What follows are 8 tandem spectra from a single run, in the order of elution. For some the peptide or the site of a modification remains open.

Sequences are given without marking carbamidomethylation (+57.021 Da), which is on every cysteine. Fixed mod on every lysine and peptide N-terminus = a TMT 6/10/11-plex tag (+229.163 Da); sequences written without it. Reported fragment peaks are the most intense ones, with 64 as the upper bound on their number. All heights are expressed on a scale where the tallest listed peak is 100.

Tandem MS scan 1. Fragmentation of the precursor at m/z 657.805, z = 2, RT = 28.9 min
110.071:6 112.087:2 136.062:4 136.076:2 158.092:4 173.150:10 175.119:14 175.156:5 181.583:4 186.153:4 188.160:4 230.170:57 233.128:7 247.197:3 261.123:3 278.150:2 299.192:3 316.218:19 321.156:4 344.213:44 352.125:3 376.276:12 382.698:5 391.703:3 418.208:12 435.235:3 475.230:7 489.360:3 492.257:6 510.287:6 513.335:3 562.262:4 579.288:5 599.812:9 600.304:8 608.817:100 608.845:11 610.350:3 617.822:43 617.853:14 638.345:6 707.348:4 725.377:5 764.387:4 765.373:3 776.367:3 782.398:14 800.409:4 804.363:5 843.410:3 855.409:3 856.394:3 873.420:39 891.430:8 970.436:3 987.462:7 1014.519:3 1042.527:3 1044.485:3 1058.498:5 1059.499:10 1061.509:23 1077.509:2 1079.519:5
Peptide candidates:
  NPS[+79.9663]QSGPYR	near certain
Fragment annotation: y1 (175.119), y3 (435.235), y4 (492.257), y5 (579.288), y6 (707.348), b1 (344.213), y1-NH3 (158.092), y2-NH3 (321.156), y3-NH3 (418.208), y4-NH3 (475.230), y5-NH3 (562.262), y7-H3PO4 (776.367), y8-H3PO4 (873.420), b3-H3PO4 (510.287), b4-H3PO4 (638.345), b5-H3PO4 (725.377), b6-H3PO4 (782.398), a1 (316.218), p-H3PO4++ (608.817), int. PY-CO (233.128), int. PY (261.123), Imm-R-NH3 (112.087), Imm-Y (136.076), tag ion (230.170)

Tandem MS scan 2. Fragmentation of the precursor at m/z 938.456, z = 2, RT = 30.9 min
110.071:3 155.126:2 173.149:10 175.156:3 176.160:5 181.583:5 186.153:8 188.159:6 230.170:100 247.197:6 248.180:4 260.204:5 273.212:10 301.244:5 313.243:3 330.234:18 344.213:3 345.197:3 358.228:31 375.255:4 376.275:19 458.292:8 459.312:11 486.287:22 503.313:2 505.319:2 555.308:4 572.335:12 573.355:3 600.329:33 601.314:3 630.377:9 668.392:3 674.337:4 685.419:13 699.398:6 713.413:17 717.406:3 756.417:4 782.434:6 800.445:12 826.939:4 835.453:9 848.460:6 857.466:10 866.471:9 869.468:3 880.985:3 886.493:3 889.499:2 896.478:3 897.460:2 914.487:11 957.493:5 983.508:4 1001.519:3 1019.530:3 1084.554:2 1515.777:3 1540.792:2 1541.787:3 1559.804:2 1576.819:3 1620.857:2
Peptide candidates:
  QQNISNTS[+79.9663]GNM[+15.9949]K	toss-up
  QQNISNT[+79.9663]SGNM[+15.9949]K	toss-up
Fragment annotation under the best match: y1 (376.275), b1 (358.228), b2 (486.287), b3 (600.329), b4 (713.413), b5 (800.445), b6 (914.487), y2-CH4SO (459.312), y3-CH4SO (573.355), y4-CH4SO (630.377), b5-H2O (782.434), b6-H2O (896.478), b6-NH3 (897.460), b8-H3PO4 (1084.554), a1 (330.234), a2 (458.292), a3 (572.335), a4 (685.419), a6 (886.493), tag ion (230.170)

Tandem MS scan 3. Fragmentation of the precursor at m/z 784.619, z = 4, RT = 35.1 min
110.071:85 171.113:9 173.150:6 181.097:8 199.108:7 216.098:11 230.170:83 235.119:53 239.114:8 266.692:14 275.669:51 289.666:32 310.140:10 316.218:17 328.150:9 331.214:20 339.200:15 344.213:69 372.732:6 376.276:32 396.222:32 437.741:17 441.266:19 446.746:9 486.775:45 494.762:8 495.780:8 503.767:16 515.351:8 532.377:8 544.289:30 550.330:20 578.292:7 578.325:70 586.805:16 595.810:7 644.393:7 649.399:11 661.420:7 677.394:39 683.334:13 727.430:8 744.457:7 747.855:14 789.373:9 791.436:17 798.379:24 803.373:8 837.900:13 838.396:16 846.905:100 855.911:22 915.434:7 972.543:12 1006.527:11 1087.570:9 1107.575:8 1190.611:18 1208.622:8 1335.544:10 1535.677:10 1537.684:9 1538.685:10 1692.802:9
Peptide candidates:
  NPHVNTNTTHPTEYDDNNT[+79.9663]ERK	near certain
Fragment annotation: y1 (376.276), y2 (532.377), y2++ (266.692), y3 (661.420), y3++ (331.214), b1 (344.213), b2 (441.266), b3 (578.325), b3++ (289.666), b4 (677.394), b4++ (339.200), b5 (791.436), b5++ (396.222), b6++ (446.746), b7 (1006.527), b7++ (503.767), b8 (1107.575), b9 (1208.622), y2-NH3 (515.351), y3-NH3 (644.393), y4-H3PO4 (744.457), y4-H3PO4++ (372.732), y6-H3PO4 (972.543), y6-H3PO4++ (486.775), y7-H3PO4 (1087.570), y7-H3PO4++ (544.289), y9-H3PO4++ (683.334), y10-H3PO4++ (747.855), y11-H3PO4++ (798.379), y12-H3PO4 (1692.802), y12-H3PO4++ (846.905), y13-H3PO4++ (915.434), b6-H2O++ (437.741), b7-H2O++ (494.762), b9-H2O (1190.611), b9-H2O++ (595.810), a1 (316.218), a3 (550.330), a4 (649.399), int. PT-CO (171.113), int. PT-H2O (181.097), int. PT (199.108), int. NT (216.098), int. PH (235.119), int. TH (239.114), int. PTE-H2O (310.140), int. PTE (328.150), Imm-H (110.071), tag ion (230.170)

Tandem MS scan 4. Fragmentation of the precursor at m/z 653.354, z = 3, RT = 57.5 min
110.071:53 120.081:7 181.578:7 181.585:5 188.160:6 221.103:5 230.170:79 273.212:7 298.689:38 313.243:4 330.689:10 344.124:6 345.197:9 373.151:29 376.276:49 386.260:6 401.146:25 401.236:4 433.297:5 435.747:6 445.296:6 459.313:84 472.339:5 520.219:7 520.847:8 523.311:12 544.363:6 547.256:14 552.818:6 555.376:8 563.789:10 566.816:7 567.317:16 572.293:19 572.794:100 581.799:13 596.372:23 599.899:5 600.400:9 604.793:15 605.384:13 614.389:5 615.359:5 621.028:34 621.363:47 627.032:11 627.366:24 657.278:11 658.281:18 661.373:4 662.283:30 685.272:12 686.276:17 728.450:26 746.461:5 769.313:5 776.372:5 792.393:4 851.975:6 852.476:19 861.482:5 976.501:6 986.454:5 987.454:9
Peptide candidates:
  DSDDIKPSVS[+79.9663]K	likely
  DSDDIKPS[+79.9663]VSK	long shot
Fragment annotation under the best match: y1 (376.276), b1 (345.197), b3 (547.256), b4 (662.283), b6++ (566.816), y2-H3PO4 (445.296), y3-H3PO4 (544.363), y5-H3PO4 (728.450), y7-H3PO4++ (599.899), tag ion (230.170)

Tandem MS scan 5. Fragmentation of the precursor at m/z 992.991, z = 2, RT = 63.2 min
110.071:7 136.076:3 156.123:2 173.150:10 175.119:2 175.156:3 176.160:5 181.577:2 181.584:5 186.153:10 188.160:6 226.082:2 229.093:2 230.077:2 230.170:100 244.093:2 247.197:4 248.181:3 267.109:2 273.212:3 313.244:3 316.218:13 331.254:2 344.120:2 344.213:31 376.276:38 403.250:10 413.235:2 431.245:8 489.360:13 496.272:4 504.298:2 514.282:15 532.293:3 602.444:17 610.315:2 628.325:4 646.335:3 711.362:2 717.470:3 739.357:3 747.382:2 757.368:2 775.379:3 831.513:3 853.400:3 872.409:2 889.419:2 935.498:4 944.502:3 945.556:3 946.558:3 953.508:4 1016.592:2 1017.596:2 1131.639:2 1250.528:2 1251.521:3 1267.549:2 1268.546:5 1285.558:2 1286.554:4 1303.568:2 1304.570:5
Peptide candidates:
  NST[+79.9663]NENANNDLLK	near certain
Fragment annotation: y1 (376.276), y2 (489.360), y3 (602.444), y4 (717.470), y5 (831.513), y6 (945.556), y7 (1016.592), b1 (344.213), b2 (431.245), b2-H2O (413.235), b3-H3PO4 (514.282), b4-H3PO4 (628.325), b5-H3PO4 (757.368), b10-H3PO4 (1285.558), a1 (316.218), a2 (403.250), int. NND (344.120), tag ion (230.170), y6 13C (946.558), y7 13C (1017.596)

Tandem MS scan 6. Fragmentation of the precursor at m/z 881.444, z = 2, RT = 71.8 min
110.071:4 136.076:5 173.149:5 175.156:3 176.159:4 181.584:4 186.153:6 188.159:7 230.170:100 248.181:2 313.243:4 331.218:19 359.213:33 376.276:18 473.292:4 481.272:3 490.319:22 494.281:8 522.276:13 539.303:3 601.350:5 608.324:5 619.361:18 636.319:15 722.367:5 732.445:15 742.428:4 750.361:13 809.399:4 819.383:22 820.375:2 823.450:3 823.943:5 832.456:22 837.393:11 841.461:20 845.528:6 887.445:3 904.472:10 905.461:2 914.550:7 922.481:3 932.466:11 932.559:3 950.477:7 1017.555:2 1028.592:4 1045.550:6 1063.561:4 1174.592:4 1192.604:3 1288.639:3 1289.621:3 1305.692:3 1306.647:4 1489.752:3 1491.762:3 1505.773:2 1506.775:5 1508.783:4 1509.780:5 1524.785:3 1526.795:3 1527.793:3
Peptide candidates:
  EYNNS[+79.9663]IIENK	near certain
Fragment annotation: y1 (376.276), y2 (490.319), y3 (619.361), y4 (732.445), y5 (845.528), b1 (359.213), b2 (522.276), b3 (636.319), b4 (750.361), y2-NH3 (473.292), y3-H2O (601.350), y6-H3PO4 (914.550), y7-H3PO4 (1028.592), y9-H3PO4 (1305.692), b5-H3PO4 (819.383), b6-H3PO4 (932.466), b7-H3PO4 (1045.550), b8-H3PO4 (1174.592), b9-H3PO4 (1288.639), a1 (331.218), a2 (494.281), a3 (608.324), a4 (722.367), p-H3PO4++ (832.456), Imm-Y (136.076), tag ion (230.170)

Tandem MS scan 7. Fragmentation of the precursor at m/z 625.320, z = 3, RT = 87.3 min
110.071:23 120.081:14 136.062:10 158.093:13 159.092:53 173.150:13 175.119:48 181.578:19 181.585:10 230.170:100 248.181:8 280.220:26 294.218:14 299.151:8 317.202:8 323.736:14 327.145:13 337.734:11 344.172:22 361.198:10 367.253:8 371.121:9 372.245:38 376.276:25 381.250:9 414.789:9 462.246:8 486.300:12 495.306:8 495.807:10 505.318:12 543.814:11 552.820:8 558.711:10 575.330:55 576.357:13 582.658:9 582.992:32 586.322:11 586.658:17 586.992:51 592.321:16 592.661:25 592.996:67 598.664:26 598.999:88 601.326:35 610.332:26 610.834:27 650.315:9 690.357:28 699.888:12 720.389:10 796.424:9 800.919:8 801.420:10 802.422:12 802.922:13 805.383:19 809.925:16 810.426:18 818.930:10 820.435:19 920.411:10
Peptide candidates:
  KSS[+79.9663]IDDDLTWR	very likely
Fragment annotation: y1 (175.119), y2 (361.198), y3 (462.246), y4 (575.330), y5 (690.357), y6 (805.383), y7 (920.411), b1++ (294.218), b2++ (337.734), b7++ (650.315), y1-NH3 (158.093), y2-NH3 (344.172), b3-H3PO4++ (372.245), b5-H3PO4++ (486.300), b6-H3PO4++ (543.814), b7-H3PO4++ (601.326), p-H3PO4+++ (592.661), Imm-W (159.092), tag ion (230.170)

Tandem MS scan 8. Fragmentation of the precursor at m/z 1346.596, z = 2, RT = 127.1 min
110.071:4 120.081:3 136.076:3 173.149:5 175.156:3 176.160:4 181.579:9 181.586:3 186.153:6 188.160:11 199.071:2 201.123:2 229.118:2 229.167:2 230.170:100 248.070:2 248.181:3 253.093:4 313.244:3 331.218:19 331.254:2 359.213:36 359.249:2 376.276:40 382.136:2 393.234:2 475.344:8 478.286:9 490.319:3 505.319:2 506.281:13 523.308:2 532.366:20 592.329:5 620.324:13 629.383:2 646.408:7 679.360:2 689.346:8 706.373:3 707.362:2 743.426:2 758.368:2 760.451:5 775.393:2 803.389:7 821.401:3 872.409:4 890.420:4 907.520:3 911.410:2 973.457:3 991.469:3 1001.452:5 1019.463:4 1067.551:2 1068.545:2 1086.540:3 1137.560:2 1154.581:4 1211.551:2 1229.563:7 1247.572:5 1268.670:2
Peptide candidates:
  EFNSNS[+79.9663]EIDIS[+79.9663]CFNNGVK	near certain
Fragment annotation: y1 (376.276), y2 (475.344), y3 (532.366), y4 (646.408), y5 (760.451), y6 (907.520), y7 (1067.551), b1 (359.213), b2 (506.281), b3 (620.324), b4 (707.362), b5 (821.401), y1-NH3 (359.249), y4-NH3 (629.383), y5-NH3 (743.426), b4-H2O (689.346), b5-H2O (803.389), b6-H3PO4 (890.420), b7-H3PO4 (1019.463), b9-H3PO4 (1247.572), a1 (331.218), a2 (478.286), a3 (592.329), a4 (679.360), int. ID-CO (201.123), int. ID (229.118), Imm-F (120.081), tag ion (230.170), y7 13C (1068.545)

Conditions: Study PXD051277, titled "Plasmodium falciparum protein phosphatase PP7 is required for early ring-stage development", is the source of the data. The origin of the sample is Plasmodium falciparum 3D7. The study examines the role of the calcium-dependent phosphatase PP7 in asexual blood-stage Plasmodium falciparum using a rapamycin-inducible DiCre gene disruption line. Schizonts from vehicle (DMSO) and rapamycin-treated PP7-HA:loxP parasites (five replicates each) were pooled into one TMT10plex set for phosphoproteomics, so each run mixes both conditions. Conditions of this sample: strain: 3D7 DiCre PP7-HA:loxP; material: schizonts (saponin-lysed parasite pellet); medium: RPMI 1640 with Albumax II in human erythrocytes; extract: SMOAC phosphopeptide enrichment, basic reversed-phase fractionation; tmt channels: vehicle (DMSO) vs rapamycin-induced PP7 disruption, 5 each; fraction: fraction 4. Digestion of the proteins employed trypsin. The instrument in this experiment was Orbitrap Eclipse; ions were fragmented by HCD.